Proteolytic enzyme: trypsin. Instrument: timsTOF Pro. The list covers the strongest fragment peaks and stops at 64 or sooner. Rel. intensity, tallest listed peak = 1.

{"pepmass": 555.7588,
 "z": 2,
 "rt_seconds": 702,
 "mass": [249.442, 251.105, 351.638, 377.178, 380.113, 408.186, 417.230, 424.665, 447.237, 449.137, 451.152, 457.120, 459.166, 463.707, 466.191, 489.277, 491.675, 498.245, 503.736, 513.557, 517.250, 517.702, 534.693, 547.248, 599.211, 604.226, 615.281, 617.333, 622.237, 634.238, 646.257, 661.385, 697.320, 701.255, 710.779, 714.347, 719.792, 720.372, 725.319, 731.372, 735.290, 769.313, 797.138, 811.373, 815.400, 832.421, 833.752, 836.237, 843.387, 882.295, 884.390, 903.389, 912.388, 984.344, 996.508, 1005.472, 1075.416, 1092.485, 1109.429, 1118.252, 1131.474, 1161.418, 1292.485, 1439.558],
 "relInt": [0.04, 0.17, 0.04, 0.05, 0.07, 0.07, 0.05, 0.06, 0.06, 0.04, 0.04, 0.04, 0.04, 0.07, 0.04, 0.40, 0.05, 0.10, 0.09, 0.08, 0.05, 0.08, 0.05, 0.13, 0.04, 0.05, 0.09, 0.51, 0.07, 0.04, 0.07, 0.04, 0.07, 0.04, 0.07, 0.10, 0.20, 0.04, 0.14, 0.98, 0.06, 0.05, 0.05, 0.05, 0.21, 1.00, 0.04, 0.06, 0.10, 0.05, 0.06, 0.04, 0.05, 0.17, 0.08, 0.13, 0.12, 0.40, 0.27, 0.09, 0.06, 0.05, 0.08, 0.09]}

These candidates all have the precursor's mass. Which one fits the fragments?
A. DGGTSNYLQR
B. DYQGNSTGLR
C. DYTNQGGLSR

C.

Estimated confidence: high, 99%
Ion assignments: a2 251.105, y5 489.277, y9²⁺ 498.245, precursor-NH3²⁺ 547.248, b5-H2O 604.226, y6 617.333, b5 622.237, y7-NH3 714.347, y7 731.372, y8-NH3 815.400, y8 832.421